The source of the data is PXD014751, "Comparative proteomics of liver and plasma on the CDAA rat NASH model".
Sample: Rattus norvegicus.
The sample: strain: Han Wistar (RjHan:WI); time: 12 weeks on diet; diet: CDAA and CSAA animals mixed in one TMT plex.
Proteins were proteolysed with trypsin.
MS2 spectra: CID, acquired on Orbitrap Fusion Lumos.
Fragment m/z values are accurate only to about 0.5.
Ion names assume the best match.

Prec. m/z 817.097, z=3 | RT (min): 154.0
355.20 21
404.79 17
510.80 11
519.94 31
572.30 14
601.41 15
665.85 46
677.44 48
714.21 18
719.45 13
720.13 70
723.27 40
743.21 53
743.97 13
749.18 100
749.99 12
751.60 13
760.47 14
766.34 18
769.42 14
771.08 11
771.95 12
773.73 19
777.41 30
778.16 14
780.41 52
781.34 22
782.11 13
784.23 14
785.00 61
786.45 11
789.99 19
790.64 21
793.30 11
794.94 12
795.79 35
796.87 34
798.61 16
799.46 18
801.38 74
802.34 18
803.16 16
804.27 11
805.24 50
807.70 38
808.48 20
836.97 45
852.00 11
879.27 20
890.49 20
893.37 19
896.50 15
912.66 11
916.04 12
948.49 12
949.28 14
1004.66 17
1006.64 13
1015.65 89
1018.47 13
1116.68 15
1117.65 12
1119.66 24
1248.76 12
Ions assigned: b16+++ = 749.18 | b14++ = 1015.65 | b15+++ = 720.13 | b12++ = 780.41 | b14+++ or y15-H2O+++ = 677.44 | b10++ = 665.85 | b13++ = 836.97 | b11++ = 723.27 | b8++ = 519.94 | y4 = 777.41 | y7 = 1119.66 | b5++ = 355.20 | y5 = 890.49 | y6 = 1004.66 | b6++ = 404.79 | b9++ = 601.41 | y4-NH3 = 760.47 | b4 = 572.30 | b14-H2O++ = 1006.64 | y8 = 1248.76 | y10++ = 771.08 | b8-H2O++ = 510.80
ID: [TMT6plex]-TAGLHVTEYEDNLK[TMT6plex]QSW [0.99]
Molecular formula: C104[13C]8H171N25[15N]2O34 | Theoretical neutral mass: 2448.2691 Da | Matched intensity: 46% | Backbone bonds with an ion: 13 of 16 | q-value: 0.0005 | Protein: Electron transfer flavoprotein-ubiquinone oxidoreductase, mitochondrial (Etfdh, Q6UPE1) | Location: 426-442 | Taxon: Rattus norvegicus | Cleavage: one end was not made by the enzyme | Residues the ladder does not order: T1-L4